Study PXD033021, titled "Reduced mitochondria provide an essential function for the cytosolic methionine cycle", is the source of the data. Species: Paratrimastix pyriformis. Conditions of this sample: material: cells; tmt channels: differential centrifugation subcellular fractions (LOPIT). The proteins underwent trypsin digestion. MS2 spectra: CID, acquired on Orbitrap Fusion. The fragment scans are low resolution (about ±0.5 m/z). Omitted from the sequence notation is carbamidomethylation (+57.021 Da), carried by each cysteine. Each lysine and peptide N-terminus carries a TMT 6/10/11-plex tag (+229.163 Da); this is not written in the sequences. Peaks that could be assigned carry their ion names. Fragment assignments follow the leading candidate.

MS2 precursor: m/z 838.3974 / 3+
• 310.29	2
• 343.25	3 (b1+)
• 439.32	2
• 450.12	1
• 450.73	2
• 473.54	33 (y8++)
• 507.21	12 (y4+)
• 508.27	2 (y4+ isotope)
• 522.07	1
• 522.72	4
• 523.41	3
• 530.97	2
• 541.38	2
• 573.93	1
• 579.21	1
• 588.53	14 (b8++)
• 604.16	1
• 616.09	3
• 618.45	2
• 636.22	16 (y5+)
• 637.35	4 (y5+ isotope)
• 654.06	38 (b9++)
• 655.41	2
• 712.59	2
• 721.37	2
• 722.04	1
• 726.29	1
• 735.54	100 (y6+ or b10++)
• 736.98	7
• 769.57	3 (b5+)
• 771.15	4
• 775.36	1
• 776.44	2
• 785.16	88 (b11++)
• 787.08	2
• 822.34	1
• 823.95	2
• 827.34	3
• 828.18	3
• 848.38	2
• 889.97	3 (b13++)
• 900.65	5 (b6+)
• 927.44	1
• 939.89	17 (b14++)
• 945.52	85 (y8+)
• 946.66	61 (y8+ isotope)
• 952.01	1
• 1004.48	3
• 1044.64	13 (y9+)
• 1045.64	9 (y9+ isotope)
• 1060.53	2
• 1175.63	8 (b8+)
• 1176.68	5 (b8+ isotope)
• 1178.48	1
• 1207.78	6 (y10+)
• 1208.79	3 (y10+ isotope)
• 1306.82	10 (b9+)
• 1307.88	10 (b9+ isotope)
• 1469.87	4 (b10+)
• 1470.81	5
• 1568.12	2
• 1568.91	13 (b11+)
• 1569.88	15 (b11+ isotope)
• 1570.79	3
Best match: LPTLDMCDMYVPLVEGCDR
Estimated probability: 99%
Formula: C104[13C]4H174N25[15N]O34S4; Monoisotopic mass: 2512.1673 Da; Mass error: +1.2 ppm; Bonds covered: 10 of 18; From protein: Oligoendopeptidase F (PAPYR_8097, A0ABQ8UG04); Position in protein: 294-312; Organism: Paratrimastix pyriformis; Order not shown by the fragments: P2-D5, C7-D8, P12-L13, G16-R19